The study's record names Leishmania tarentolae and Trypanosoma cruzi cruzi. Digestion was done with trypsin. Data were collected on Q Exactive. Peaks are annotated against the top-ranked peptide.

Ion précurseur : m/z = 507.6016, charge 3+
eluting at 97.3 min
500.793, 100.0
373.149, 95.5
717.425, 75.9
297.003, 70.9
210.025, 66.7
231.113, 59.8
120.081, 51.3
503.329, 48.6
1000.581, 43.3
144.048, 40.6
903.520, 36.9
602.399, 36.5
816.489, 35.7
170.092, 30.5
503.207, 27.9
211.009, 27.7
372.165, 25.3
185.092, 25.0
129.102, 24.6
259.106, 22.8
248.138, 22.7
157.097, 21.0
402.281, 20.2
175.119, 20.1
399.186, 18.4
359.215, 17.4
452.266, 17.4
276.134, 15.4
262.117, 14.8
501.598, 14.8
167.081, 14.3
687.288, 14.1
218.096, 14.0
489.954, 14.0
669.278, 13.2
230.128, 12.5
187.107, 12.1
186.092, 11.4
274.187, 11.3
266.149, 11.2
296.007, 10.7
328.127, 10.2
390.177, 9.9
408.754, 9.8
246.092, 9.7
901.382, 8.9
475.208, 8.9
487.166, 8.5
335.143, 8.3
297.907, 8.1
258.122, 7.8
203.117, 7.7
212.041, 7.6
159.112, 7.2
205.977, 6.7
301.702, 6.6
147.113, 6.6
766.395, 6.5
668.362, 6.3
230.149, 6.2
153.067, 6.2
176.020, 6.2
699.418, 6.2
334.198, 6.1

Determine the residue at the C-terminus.
R, that is, arginine.

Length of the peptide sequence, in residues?
It contains 13 residues.

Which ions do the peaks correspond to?
120.081	imm. F
157.097	int. PS-CO
159.112	int. SV-CO
167.081	int. PS-H2O
175.119	y1
185.092	int. PS
187.107	int. SV
218.096	int. NM-CO
230.149	int. TK
246.092	int. NM
248.138	a2
258.122	b2-H2O
259.106	b2-NH3
262.117	int. FN
274.187	y2
276.134	b2
301.702	y5++
359.215	y6++
372.165	b3-H2O
373.149	b3-NH3
390.177	b3
399.186	int. PSVD
402.281	y3
408.754	y7++
452.266	y8++
500.793	y9++
501.598	precursor-H2O+++
503.207	b4-H2O
503.329	y4
602.399	y5
687.288	b6-H2O
699.418	y6-H2O
717.425	y6
816.489	y7
901.382	b8-H2O
903.520	y8
1000.581	y9

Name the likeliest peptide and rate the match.
#1 QFNMPSVDVTKVR (confidence 0.99)